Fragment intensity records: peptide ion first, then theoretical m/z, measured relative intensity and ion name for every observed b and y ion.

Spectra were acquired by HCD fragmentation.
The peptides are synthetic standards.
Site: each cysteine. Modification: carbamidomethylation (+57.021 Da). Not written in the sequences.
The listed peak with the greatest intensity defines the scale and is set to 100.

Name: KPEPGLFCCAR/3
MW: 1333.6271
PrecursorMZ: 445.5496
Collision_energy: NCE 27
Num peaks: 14
175.119 6 y1
203.597 1 y3^2
226.155 5 b2
246.156 8 y2
283.612 14 y4^2
355.198 6 b3
357.147 23 y5^2
406.187 42 y3
490.726 3 y8^2
509.272 42 b5
566.217 100 y4
622.356 80 b6
713.286 32 y5
769.424 12 b7

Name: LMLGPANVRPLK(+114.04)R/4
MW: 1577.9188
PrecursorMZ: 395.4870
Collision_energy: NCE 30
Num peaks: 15
175.119 9 y1
245.132 14 b2
314.200 1 y4^2
388.904 19 y9^3
392.251 4 y5^2
415.237 10 b4
417.257 1 y2
441.785 13 y6^2
498.807 45 y7^2
512.290 2 b5
534.325 55 y8^2
582.852 38 y9^2
611.362 100 y10^2
627.394 12 y4
667.904 12 y11^2

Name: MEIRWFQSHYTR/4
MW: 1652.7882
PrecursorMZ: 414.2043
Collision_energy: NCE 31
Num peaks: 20
175.119 18 y1
220.119 1 y3^2
261.090 7 b2
276.167 24 y2
288.648 33 y4^2
332.164 15 y5^2
396.193 2 y6^2
427.548 7 y9^3
439.230 100 y3
465.242 63 y10^3
469.728 7 y7^2
496.245 6 b7^2
508.257 82 y11^3
530.276 1 b4
576.289 39 y4
640.818 9 y9^2
663.321 43 y5
697.360 3 y10^2
791.379 8 y6
938.448 2 y7

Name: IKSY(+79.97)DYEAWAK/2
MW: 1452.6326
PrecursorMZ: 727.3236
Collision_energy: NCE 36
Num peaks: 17
147.113 74 y1
218.150 100 y2
242.186 28 b2
329.218 11 b3
404.229 78 y3
475.266 55 y4
572.248 3 b4
604.309 20 y5
670.782 59 y10^2
687.275 16 b5
767.372 27 y6
850.338 8 b6
882.399 17 y7
979.381 14 b7
1050.418 23 b8
1125.429 12 y8
1212.461 71 y9

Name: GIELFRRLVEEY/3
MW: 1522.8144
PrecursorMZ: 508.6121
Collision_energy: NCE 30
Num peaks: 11
171.113 8 b2
182.081 21 y1
300.155 1 b3
436.759 1 b7^2
493.301 1 b8^2
542.835 3 b9^2
556.298 2 y8^2
607.356 28 b10^2
612.840 15 y9^2
671.878 65 b11^2
677.362 100 y10^2

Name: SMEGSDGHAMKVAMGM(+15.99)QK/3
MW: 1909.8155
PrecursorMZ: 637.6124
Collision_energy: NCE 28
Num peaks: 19
147.113 4 y1
219.080 32 b2
348.122 7 b3
405.144 1 b4
479.228 4 y4
610.269 9 y5
615.766 3 b12^2
624.307 2 y11^2
652.817 13 y12^2
681.306 11 y6
710.331 7 y13^2
753.847 10 y14^2
780.374 5 y7
782.357 71 y15^2
846.879 100 y16^2
908.469 3 y8
912.399 1 y17^2
1039.510 4 y9
1110.547 2 y10

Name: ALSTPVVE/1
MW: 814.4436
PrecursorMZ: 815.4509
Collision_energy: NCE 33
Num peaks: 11
148.060 4 y1
185.128 21 b2
247.129 51 y2
272.160 6 b3
346.197 4 y3
373.208 3 b4
443.250 100 y4
470.261 4 b5
544.298 6 y5
569.329 5 b6
668.398 1 b7

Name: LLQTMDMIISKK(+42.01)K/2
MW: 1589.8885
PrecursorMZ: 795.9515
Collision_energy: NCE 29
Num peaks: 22
147.113 20 y1
227.175 35 b2
317.218 36 y2
355.234 30 b3
445.313 15 y3
456.282 15 b4
532.345 79 y4
587.322 4 b5
618.838 17 y10^2
645.429 52 y5
682.867 83 y11^2
702.349 17 b6
739.409 63 y12^2
758.513 33 y6
833.390 11 b7
889.554 45 y7
946.474 16 b8
1004.581 72 y8
1135.621 68 y9
1236.669 100 y10
1364.728 34 y11
1444.790 6 b12

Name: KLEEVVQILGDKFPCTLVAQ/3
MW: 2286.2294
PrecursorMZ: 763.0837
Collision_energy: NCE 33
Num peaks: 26
147.076 100 y1
218.114 90 y2
242.186 3 b2
317.182 9 y3
349.708 3 b6^2
371.229 3 b3
413.737 6 b7^2
430.266 1 y4
470.279 5 b8^2
500.271 4 b4
526.821 3 b9^2
599.340 17 b5
698.408 17 b6
750.427 6 b13^2
798.953 1 b14^2
826.467 19 b7
878.969 3 b15^2
929.493 7 b16^2
939.551 20 b8
986.035 6 b17^2
1035.569 2 b18^2
1052.635 9 b9
1109.656 2 b10
1224.683 3 b11
1235.609 1 y11
1352.778 1 b12

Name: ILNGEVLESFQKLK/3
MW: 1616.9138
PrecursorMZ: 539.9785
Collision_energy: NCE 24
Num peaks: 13
147.113 2 y1
227.175 13 b2
341.218 1 b3
546.327 2 y9^2
610.848 1 y10^2
626.351 1 b6
639.359 10 y11^2
696.380 100 y12^2
750.451 3 y6
752.922 41 y13^2
879.493 4 y7
992.578 4 y8
1091.646 2 y9

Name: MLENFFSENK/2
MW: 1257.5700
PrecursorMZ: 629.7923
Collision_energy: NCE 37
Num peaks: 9
147.113 100 y1
245.132 57 b2
261.156 74 y2
390.198 16 y3
477.230 76 y4
624.299 49 y5
771.367 23 y6
885.410 29 y7
1014.453 34 y8